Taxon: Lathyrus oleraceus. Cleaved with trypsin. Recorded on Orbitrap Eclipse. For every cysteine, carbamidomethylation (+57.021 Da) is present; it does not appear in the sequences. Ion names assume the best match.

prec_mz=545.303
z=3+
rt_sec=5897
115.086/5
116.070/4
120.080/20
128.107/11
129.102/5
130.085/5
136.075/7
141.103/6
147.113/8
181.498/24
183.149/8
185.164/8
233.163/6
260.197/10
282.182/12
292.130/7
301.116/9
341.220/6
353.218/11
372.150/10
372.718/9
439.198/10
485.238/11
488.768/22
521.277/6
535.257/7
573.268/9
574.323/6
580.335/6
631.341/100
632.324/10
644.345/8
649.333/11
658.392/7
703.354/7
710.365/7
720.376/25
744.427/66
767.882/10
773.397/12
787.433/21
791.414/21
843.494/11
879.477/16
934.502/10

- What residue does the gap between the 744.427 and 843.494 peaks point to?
  Peak-to-peak difference 99.067; matches valine (V), residue mass 99.068.

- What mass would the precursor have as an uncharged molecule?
  1632.887 Da, where the mass equals 3 times (m/z − 1.00728).

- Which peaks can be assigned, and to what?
  147.11 (y1), 260.20 (y2), 574.32 (y5), 631.34 (y6), 744.43 (y7), 372.72 (y7^2), 843.49 (y8), 292.13 (b2), 439.20 (b3), 649.33 (b5), 720.38 (b6), 791.41 (b7), 129.10 (y1-H2O), 130.09 (y1-NH3), 703.35 (b6-NH3), 773.40 (b7-H2O), 282.18 (internal-PLA), 301.12 (internal-GQD), 341.22 (internal-AVIG), 353.22 (internal-PLAA), 372.15 (internal-GQDA), 521.28 (internal-YFPL), 120.08 (immonium F), 136.08 (immonium Y)

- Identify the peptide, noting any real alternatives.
  QYFPLAAVIGQDAIK, high, 99%